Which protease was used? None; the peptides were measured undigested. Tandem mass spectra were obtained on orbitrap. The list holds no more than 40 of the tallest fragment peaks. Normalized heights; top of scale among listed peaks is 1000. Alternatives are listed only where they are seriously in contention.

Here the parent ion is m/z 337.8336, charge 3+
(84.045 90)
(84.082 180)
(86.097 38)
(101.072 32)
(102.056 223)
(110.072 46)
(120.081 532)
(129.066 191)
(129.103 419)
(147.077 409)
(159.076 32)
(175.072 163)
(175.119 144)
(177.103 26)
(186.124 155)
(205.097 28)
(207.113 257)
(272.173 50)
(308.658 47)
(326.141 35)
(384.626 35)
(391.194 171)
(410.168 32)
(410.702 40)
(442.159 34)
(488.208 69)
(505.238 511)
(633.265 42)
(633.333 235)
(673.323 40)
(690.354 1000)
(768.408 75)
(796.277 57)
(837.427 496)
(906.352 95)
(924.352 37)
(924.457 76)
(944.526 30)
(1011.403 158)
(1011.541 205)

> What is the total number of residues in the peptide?
The peptide has 9 residues.

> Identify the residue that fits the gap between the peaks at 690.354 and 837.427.
For a gap of 147.073, the match is phenylalanine (F), with residue mass 147.068.

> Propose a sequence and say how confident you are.
SSFGKNSER
Chance of being right: 0.99

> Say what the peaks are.
m/z 690.354: y6
m/z 120.081: immonium F
m/z 505.238: y4
m/z 837.427: y7
m/z 147.077: a2
m/z 633.333: y5
m/z 102.056: immonium E
m/z 84.082: immonium K-NH3
m/z 391.194: y3
m/z 175.072: b2
m/z 186.124: internal GK
m/z 175.119: y1
m/z 84.045: immonium E-H2O
m/z 924.457: y8
m/z 488.208: y4-NH3
m/z 308.658: y5-NH3²⁺
m/z 410.702: y7-NH3²⁺
m/z 673.323: y6-NH3
m/z 205.097: internal FG
m/z 177.103: internal FG-CO

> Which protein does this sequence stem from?
U2 small nuclear ribonucleoprotein auxiliary factor 35 kDa subunit-related protein 1 (ZRSR2P1, Q15695), residues 360 to 368; number of other genes with the same peptide: 1.

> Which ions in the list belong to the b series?
b2.